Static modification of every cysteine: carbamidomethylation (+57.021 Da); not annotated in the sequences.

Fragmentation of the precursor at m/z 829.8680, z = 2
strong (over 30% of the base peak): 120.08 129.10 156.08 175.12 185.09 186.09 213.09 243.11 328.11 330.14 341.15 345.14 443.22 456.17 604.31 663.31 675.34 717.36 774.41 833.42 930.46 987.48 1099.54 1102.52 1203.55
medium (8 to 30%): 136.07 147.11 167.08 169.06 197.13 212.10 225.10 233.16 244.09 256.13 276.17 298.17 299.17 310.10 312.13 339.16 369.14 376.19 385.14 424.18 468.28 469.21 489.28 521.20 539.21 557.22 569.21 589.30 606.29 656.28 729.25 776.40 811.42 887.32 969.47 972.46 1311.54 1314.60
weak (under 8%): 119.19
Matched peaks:
immonium Y 136.07
y1 156.08
a2 185.09
internal GPG 212.10
b2 213.09
y2-H2O 225.10
y2 243.11
internal DQ 244.09
b3-H2O 310.10
y3-H2O 312.13
b3 328.11
y3 330.14
internal PDQ 341.15
internal DQT 345.14
y4 443.22
b4 456.17
b5-H2O 539.21
b5 557.22
y5 606.29
y6 663.31
y7 776.40
y8 833.42
y9 930.46
y10-H2O 969.47
y10 987.48
y11 1102.52
y12 1203.55
y13-NH3 1314.60
Possible sequences:
#1 DPDQTDGPGLGYLSSH 0.99
Modified residues: none
Calculated mass: 1657.7220 Da
Mass error: -0.3 ppm
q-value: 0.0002
Protein: Gelsolin (Gsn, P13020)
Location: 396-411
Species: Mus musculus
Neutral mass: 1657.721 Da
Peptide ends: one end was not made by the enzyme
Residues whose order the peaks leave open: D1-P2

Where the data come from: Origin (species): Mus musculus. The sample: strain: Pkd1 flox/flox; Pax8rtTA; TetOCre; material: primary kidney cell culture; extract: anti-Anks3 immunoprecipitate, 75 kDa gel band. Protease: trypsin. The instrument in this experiment was Q Exactive Plus.